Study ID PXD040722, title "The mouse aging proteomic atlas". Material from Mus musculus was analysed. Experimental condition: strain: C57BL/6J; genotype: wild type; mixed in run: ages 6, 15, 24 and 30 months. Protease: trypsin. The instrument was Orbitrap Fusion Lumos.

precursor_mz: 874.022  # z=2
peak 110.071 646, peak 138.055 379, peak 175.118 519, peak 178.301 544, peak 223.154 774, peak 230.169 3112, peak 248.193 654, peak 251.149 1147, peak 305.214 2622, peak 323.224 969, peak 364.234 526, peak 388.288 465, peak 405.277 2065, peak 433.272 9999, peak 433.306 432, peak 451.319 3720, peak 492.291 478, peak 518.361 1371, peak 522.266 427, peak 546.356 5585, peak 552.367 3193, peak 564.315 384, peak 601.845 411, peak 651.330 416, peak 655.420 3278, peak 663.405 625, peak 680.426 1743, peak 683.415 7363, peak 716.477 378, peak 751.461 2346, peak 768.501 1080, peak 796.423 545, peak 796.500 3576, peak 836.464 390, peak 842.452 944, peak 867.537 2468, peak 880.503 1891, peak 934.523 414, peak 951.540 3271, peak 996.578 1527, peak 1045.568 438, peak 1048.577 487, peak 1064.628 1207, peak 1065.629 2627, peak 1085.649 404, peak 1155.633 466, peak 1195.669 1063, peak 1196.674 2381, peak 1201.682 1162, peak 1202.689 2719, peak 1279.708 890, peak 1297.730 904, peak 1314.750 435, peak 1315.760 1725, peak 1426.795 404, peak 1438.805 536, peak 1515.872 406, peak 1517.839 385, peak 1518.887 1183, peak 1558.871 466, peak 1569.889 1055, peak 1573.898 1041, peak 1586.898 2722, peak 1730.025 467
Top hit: (+304.21)-QLHLAEAQTK(+304.21)
Probability correct: 0.99
Modifications: a TMTpro tag on the N-terminus and a TMTpro tag on K10; Chemical formula: C65[13C]14H133N17[15N]4O22; Protein: Ribosome-binding protein 1 (Rrbp1, Q99PL5); Protein positions: 1255-1264; Residues the ladder does not order: none
Peak labels: 451.319 y1, 552.367 y2, 680.426 y3, 751.461 y4, 880.503 y5, 951.540 y6, 1064.628 y7, 1201.682 y8, 433.272 b1, 546.356 b2, 683.415 b3, 796.500 b4, 867.537 b5, 996.578 b6, 1195.669 b8, 433.306 y1-H2O, 663.405 y3-NH3, 934.523 y6-NH3, 1297.730 y9-NH3, 405.277 a1, 518.361 a2, 655.420 a3, 768.501 a4, 223.154 LH-CO internal, 251.149 LH internal, 364.234 LHL internal, 110.071 H immonium, 305.214 tag ion